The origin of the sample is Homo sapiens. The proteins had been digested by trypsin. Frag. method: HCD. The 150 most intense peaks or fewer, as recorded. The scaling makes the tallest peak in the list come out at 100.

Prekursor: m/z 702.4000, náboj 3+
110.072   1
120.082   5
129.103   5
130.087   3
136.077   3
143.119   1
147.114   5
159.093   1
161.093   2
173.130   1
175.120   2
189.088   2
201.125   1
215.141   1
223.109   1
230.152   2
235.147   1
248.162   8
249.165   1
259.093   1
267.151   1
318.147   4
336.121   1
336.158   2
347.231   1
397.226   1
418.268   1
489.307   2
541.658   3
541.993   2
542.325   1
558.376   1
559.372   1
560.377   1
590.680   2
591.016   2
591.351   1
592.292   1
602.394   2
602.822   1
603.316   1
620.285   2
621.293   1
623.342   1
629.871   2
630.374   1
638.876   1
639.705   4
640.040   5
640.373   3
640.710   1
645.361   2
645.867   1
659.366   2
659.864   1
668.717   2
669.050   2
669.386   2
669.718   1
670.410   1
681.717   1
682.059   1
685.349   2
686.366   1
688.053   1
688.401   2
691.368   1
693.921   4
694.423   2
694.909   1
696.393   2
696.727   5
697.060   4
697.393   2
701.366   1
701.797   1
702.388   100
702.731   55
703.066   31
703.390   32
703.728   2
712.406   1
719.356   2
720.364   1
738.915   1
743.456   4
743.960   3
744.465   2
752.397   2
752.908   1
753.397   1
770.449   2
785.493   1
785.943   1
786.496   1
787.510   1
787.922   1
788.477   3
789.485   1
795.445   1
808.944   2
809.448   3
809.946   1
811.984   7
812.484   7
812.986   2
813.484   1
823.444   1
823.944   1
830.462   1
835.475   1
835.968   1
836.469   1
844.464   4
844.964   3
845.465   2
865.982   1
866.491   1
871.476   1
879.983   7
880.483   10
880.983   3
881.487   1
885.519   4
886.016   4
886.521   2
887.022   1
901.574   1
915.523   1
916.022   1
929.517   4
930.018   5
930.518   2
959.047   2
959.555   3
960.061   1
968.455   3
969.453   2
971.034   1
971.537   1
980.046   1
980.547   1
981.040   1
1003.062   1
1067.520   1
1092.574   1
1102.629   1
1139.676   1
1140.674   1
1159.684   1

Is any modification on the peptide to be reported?
Nope.

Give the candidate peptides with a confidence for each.
TSFFHVKRSNIWLAAVTK (strong)

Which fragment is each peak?
110.072 (imm. H) | 120.082 (imm. F) | 129.103 (y1-H2O) | 130.087 (y1-NH3) | 147.114 (y1) | 159.093 (imm. W) | 161.093 (a2) | 189.088 (b2) | 201.125 (y4-NH3^2+) | 230.152 (y2-H2O) | 248.162 (y2) | 249.165 (y2 M+1) | 318.147 (b3-H2O) | 336.158 (b3) | 347.231 (y3) | 418.268 (y4) | 489.307 (y5) | 590.680 (y15^3+) | 591.016 (y15^3+ M+1) | 591.351 (y15^3+ M+2) | 592.292 (a5) | 602.394 (y6) | 602.822 (b10^2+) | 620.285 (b5) | 621.293 (b5 M+1) | 629.871 (y11^2+) | 630.374 (y11^2+ M+1) | 639.705 (y16^3+) | 640.040 (y16^3+ M+1) | 640.373 (y16^3+ M+2) | 640.710 (y16^3+ M+3) | 659.366 (b11^2+) | 659.864 (b11^2+ M+1) | 668.717 (y17^3+) | 669.050 (y17^3+ M+1) | 669.386 (y17^3+ M+2) | 669.718 (y17^3+ M+3) | 693.921 (y12^2+) | 694.423 (y12^2+ M+1) | 696.393 (prec-H2O^3+) | 696.727 (prec-NH3^3+) | 697.060 (prec-NH3^3+ M+1) | 697.393 (prec-NH3^3+ M+2) | 719.356 (b6) | 720.364 (b6 M+1) | 743.456 (y13^2+) | 743.960 (y13^2+ M+1) | 744.465 (y13^2+ M+2) | 752.397 (b12^2+) | 788.477 (y7) | 789.485 (y7 M+1) | 808.944 (b13^2+) | 809.448 (b13^2+ M+1) | 809.946 (b13^2+ M+2) | 811.984 (y14^2+) | 812.484 (y14^2+ M+1) | 812.986 (y14^2+ M+2) | 813.484 (y14^2+ M+3) | 844.464 (b14^2+) | 844.964 (b14^2+ M+1) | 845.465 (b14^2+ M+2) | 871.476 (b15-NH3^2+) | 879.983 (b15^2+) | 880.483 (b15^2+ M+1) | 880.983 (b15^2+ M+2) | 881.487 (b15^2+ M+3) | 885.519 (y15^2+) | 886.016 (y15^2+ M+1) | 886.521 (y15^2+ M+2) | 887.022 (y15^2+ M+3) | 929.517 (b16^2+) | 930.018 (b16^2+ M+1) | 930.518 (b16^2+ M+2) | 959.047 (y16^2+) | 959.555 (y16^2+ M+1) | 960.061 (y16^2+ M+2) | 971.034 (b17-H2O^2+) | 971.537 (b17-H2O^2+ M+1) | 980.046 (b17^2+) | 980.547 (b17^2+ M+1) | 1102.629 (y10)